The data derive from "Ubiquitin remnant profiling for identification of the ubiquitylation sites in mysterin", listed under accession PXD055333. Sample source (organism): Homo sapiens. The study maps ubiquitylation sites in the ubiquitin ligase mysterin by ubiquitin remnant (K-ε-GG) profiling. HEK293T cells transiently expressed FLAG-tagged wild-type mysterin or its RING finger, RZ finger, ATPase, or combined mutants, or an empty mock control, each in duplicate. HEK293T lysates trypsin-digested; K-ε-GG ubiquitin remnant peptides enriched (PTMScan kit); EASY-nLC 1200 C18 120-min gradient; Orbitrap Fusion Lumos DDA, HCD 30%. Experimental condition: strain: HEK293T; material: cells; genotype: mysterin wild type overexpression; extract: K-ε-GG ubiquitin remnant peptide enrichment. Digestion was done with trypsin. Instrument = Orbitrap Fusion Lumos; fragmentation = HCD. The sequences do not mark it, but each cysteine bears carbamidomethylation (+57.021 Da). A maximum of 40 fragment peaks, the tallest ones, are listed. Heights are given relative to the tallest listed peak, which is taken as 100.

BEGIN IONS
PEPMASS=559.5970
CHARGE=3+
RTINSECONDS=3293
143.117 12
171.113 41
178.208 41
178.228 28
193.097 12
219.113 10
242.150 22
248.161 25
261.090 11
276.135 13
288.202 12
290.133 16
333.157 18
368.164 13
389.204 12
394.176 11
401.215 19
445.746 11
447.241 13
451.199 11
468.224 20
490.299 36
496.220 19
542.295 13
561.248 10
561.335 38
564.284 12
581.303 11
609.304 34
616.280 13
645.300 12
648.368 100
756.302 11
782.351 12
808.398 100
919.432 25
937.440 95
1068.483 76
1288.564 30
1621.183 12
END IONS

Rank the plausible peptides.
IGAFGYMECSAK(+114.04)TK
Chance of being right: 0.99

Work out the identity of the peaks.
143.117 = a2, 171.113 = b2, 219.113 = AF internal, 242.150 = b3, 248.161 = y2, 261.090 = ME internal, 276.135 = GAF internal, 333.157 = GAFG internal, 368.164 = FGY internal, 401.215 = SAK(+114.04) internal, 490.299 = y3, 561.248 = CSAK(+114.04) internal, 561.335 = y4, 609.304 = b6, 616.280 = y9^2, 648.368 = y5, 782.351 = y13^2, 808.398 = y6, 919.432 = y7-H2O, 937.440 = y7, 1068.483 = y8, 1288.564 = y10

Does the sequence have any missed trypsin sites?
No missed cleavages.

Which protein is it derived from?
Transforming protein RhoA (RHOA, P61586), residues 151 to 164.

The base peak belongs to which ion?
It is y6 at m/z 808.398: the last 6 residues (CSAKTK), charge 1+.